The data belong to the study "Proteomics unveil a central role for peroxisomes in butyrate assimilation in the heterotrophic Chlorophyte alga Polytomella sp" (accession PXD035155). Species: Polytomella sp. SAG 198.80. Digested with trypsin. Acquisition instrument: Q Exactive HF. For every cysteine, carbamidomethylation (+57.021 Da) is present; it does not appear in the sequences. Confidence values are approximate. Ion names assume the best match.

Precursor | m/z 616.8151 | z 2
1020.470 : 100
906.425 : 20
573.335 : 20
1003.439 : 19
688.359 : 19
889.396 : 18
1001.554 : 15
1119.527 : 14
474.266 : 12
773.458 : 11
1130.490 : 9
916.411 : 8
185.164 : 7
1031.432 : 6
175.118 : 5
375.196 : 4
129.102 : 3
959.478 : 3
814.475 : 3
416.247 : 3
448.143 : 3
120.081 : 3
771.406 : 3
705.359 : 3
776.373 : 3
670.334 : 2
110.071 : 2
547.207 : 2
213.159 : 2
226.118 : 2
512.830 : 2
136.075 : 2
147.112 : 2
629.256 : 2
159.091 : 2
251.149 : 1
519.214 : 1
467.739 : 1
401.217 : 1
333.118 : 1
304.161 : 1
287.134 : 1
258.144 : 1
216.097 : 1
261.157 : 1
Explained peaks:
imm(W) 159.091
y1 175.118
a2 185.164
b2 213.159
y2-NH3 287.134
y2 304.161
int(NW[Dioxidation]) 333.118
y3 375.196
int(NW[Dioxidation]D) 448.143
y4 474.266
y5 573.335
y6 688.359
y7-NH3 889.396
y7 906.425
y8-NH3 1003.439
y8 1020.470
y9 1119.527
What it could be:
* LVNW[Dioxidation]DVVAER (0.90)
Calculated monoisotopic mass: 1231.6197 Da
Explained intensity: 72%
Order not fixed by the main ion series: none